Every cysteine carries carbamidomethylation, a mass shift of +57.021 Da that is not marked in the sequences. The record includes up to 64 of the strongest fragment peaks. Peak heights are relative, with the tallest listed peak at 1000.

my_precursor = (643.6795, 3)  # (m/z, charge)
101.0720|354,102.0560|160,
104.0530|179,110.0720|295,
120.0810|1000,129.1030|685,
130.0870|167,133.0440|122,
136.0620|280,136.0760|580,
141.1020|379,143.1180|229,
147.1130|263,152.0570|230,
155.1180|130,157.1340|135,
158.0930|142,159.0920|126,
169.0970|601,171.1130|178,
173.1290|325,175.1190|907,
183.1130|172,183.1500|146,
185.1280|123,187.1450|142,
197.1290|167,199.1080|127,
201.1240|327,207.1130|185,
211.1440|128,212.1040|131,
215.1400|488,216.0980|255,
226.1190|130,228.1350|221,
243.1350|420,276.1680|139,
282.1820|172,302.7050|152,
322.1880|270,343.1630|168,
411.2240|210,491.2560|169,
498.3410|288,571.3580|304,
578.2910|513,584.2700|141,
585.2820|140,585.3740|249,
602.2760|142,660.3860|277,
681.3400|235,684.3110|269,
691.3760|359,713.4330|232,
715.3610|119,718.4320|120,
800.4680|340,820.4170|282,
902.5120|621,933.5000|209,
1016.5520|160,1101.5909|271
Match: ISQASDIIPALEISSQTR (prob. 99%)
PTMs: none
Molecular formula: C82H141N23O30
Precursor error: -2.5 ppm
Intensity explained: 30%
Cleavages seen: 11 of 17
Measured neutral mass: 1928.017 Da
Order not fixed by the main ion series: I1-S2, Q3-D6, P9-A10, S15-Q16
Peak annotations: 175.1190 is y(1)+, 276.1680 is y(2)+, 491.2560 is y(4)+, 578.2910 is y(5)+, 691.3760 is y(6)+, 820.4170 is y(7)+, 933.5000 is y(8)+, 1101.5909 is y(10)+, 201.1240 is b(2)+, 602.2760 is b(6)+, 715.3610 is b(7)+, 158.0930 is y(1)-NH3+, 183.1130 is b(2)-H2O+, 584.2700 is b(6)-H2O+, 173.1290 is a(2)+, 282.1820 is internal-IPA, 411.2240 is internal-PALE, 101.0720 is immonium Q, 102.0560 is immonium E

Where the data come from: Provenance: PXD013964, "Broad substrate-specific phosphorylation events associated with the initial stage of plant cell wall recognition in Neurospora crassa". Species of origin: Neurospora crassa. The peptides come from proteins digested with trypsin. The instrument in this experiment was Q Exactive.